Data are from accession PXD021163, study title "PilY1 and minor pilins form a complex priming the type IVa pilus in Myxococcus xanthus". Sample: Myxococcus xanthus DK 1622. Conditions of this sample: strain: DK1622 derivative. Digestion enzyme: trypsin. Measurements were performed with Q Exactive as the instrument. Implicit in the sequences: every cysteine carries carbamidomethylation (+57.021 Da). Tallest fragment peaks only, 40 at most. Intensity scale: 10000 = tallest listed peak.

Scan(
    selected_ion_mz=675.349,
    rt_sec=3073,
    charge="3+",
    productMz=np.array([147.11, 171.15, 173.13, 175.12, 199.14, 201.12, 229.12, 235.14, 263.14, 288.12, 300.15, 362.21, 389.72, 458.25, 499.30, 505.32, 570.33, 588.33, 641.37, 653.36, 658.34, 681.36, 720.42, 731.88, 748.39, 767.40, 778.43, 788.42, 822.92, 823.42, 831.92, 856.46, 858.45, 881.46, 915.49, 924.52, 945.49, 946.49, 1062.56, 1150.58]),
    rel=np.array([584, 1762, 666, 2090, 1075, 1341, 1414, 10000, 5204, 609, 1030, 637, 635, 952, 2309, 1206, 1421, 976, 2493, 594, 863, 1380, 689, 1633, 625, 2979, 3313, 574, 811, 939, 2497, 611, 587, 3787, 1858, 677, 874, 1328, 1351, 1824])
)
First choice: YVVEATGEIFHHAAPGAVR (99%)
Calculated mass: 2023.0276 Da
Explained intensity: 82%
Cleavages seen: 13 of 18
Protein: Phosphatidylglycerol--prolipoprotein diacylglyceryl transferase (lgt, Q1DFC9)
Position in protein: 212-230
Residues the ladder does not order: Y1-V2, G7-E8, P15-V18
Peak labels:
171.15	internal VV-CO
175.12	y1
199.14	internal VV
201.12	internal VE-CO
229.12	internal VE
235.14	a2
263.14	b2
288.12	internal TGE
300.15	internal VEA
362.21	b3
389.72	y8++
458.25	y9++
499.30	y5
570.33	y6
588.33	y11++
641.37	y7
681.36	y13++
731.88	y14++
767.40	y15++
778.43	y8
822.92	y16-H2O++
823.42	y16-H2O++ iso1
831.92	y16++
881.46	y17++
915.49	y9
1062.56	y10